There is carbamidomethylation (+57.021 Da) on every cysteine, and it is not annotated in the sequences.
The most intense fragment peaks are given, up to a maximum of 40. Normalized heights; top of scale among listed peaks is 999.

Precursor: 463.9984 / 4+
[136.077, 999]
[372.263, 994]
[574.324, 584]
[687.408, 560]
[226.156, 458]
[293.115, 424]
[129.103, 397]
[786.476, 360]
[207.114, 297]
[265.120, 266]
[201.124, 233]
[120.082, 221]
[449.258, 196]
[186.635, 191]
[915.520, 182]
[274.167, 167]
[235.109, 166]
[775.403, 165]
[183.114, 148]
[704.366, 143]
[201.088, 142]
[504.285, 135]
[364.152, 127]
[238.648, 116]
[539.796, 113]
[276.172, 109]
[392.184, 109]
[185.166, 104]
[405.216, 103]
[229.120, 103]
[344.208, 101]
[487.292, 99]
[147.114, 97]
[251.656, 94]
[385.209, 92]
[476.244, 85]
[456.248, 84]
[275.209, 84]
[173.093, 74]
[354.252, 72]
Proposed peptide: FKEVAEAYEVLSDPKK [99%]
Mods: none; Molecular formula: C85H133N19O27; Calculated mass: 1851.9618 Da; Precursor mass error: +1.4 ppm; Matched intensity: 92%; Protein match: DnaJ homolog subfamily B member 4 (DNAJB4, Q9UDY4); Taxon: Homo sapiens; Precursor neutral mass: 1851.964 Da; Residues whose order the peaks leave open: F1-K2, A5-E6
Ion assignments:
Y immonium: 136.077
y3: 372.263
y5: 574.324
y6: 687.408
internal PK: 226.156
internal YE: 293.115
y1-H2O: 129.103
y7: 786.476
internal AY-CO: 207.114
internal YE-CO: 265.120
internal LS: 201.124
F immonium: 120.082
y8-H2O^2: 449.258
y3^2: 186.635
y8: 915.520
internal AY: 235.109
b7: 775.403
internal LS-H2O: 183.114
b6: 704.366
internal AE: 201.088
b4: 504.285
internal EAY: 364.152
y9^2: 539.796
b2: 276.172
internal YEV: 392.184
b3: 405.216
internal EV: 229.120
y6^2: 344.208
y4: 487.292
y1: 147.114
y2: 275.209
internal AE-CO: 173.093
y3-H2O: 354.252

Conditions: Sample source (organism): Homo sapiens. The digestion used trypsin. Fragmentation method: HCD.